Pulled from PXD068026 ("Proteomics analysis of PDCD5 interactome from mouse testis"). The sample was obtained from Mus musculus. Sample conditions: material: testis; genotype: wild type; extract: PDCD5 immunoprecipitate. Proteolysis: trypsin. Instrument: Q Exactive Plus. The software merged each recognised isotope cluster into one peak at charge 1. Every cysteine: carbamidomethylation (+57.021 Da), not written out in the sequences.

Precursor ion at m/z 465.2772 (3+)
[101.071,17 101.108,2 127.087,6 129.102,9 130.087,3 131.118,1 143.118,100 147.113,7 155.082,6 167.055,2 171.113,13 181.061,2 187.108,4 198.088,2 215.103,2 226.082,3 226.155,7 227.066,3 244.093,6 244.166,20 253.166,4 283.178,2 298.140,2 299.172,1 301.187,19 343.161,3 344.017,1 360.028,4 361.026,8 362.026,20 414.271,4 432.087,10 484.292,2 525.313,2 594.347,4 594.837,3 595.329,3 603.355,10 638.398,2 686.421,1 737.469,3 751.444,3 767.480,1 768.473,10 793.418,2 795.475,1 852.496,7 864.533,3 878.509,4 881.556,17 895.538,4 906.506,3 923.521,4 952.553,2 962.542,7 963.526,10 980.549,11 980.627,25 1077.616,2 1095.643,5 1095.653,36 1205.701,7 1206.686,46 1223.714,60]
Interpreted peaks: imm. Q at 101.071; imm. K at 101.108; GP-28 internal at 127.087; y1-18 at 129.102; y1-17 at 130.087; a2 at 143.118; y1 at 147.113; GP internal at 155.082; b2 at 171.113; DV-28 internal at 187.108; DV internal at 215.103; y2-18 at 226.155; QD internal at 244.093; y2 at 244.166; y3-18 at 283.178; b3 at 299.172; y3 at 301.187; QDV internal at 343.161; y4 at 414.271; DVLR internal at 484.292; y11-18^2 at 603.355; y7-17 at 751.444; y7 at 768.473; y8-17 at 864.533; y8 at 881.556; a9 at 952.553; b9-18 at 962.542; b9-17 at 963.526; b9 at 980.549; y9 at 980.627; y10 at 1095.653; y11-18 at 1205.701; y11-17 at 1206.686; y11 at 1223.714
Possible identities:
#1 GLQDVLRPTLGPK: confident
Modifications: none; Explained intensity: 81%; Source protein: T-complex protein 1 subunit zeta-2 (Cct6b, Q61390); Organism: Mus musculus; Precursor neutral mass: 1392.810 Da; Residues the ladder does not order: G1-L2, R7-T9